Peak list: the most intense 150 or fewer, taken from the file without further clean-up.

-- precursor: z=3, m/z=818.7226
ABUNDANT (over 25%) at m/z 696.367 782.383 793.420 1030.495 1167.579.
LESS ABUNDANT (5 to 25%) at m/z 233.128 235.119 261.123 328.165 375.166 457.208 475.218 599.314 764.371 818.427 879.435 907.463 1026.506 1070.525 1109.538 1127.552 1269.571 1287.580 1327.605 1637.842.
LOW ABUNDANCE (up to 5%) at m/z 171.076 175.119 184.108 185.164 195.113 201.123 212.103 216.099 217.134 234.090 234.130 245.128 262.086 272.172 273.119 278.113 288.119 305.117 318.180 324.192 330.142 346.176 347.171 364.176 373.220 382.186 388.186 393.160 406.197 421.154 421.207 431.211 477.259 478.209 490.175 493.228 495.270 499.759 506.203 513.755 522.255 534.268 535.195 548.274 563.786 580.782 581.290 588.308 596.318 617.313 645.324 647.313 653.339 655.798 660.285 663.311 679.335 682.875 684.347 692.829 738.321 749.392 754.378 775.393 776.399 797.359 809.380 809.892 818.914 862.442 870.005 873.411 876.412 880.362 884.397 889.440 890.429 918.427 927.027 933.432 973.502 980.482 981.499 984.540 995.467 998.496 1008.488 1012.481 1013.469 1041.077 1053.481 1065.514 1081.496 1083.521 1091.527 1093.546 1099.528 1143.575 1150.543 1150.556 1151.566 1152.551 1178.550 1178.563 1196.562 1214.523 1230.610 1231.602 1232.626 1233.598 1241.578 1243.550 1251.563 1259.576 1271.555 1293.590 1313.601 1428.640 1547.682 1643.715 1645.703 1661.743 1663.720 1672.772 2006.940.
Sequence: HPFITGEPFTC(cam)PYNPPPETPR, 0.99
PTMs: carbamidomethylation on C11 | Calculated monoisotopic mass: 2453.1474 Da | Precursor mass error: -0.6 ppm | Bonds covered: 18 of 20 | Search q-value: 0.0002 | Observed mass: 2453.146 Da | Order not shown by the fragments: H1-P2, P17-E18
Identified fragments:
- y1+, 175.119
- int(NP-CO), 184.108
- int(PP), 195.113
- int(NP), 212.103
- int(PF-CO), 217.134
- int(PY-CO), 233.128
- int(TC(cam)-CO), 234.090
- int(PY-CO) M+1, 234.130
- b2+, 235.119
- int(PF), 245.128
- int(PY), 261.123
- int(TC(cam)), 262.086
- y2+, 272.172
- int(YN), 278.113
- int(TGE), 288.119
- int(PFT-H2O), 328.165
- int(PFT), 346.176
- b3-H2O+, 364.176
- y3+, 373.220
- int(PYN), 375.166
- b3+, 382.186
- int(C(cam)PY), 421.154
- int(PPPE), 421.207
- b8-H2O++, 431.211
- int(EPFT), 475.218
- b4-H2O+, 477.259
- b4+, 495.270
- int(PFTC(cam)), 506.203
- b9++, 513.755
- int(PPPET), 522.255
- int(C(cam)PYN), 535.195
- b5+, 596.318
- y5+, 599.314
- int(PFITGE), 645.324
- b6+, 653.339
- y11-NH3++, 655.798
- y6-NH3+, 679.335
- y6+, 696.367
- b7-H2O+, 764.371
- y7-NH3+, 776.399
- b7+, 782.383
- y7+, 793.420
- b8+, 879.435
- y8-NH3+, 890.429
- y8+, 907.463
- b9-H2O+, 1008.488
- b9+, 1026.506
- y9+, 1070.525
- b10-H2O+, 1109.538
- b10+, 1127.552
- y20-NH3++, 1150.543
- y10-NH3+, 1150.556
- y10-NH3+ M+1, 1151.566
- y10+, 1167.579
- b11-H2O+, 1269.571
- b11+, 1287.580
- y11+, 1327.605
- b14-H2O+, 1643.715
- b14+, 1661.743
- y14+, 1672.772

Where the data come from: This sample is of Arabidopsis thaliana origin. Sample conditions: strain: Col-0; material: root; treatment: biotin 150 µM, 1 h; extract: streptavidin pull-down of biotinylated proteins. Proteolysis was carried out with trypsin. Data acquired on Q Exactive HF. The software merged each recognised isotope cluster into one peak at charge 1.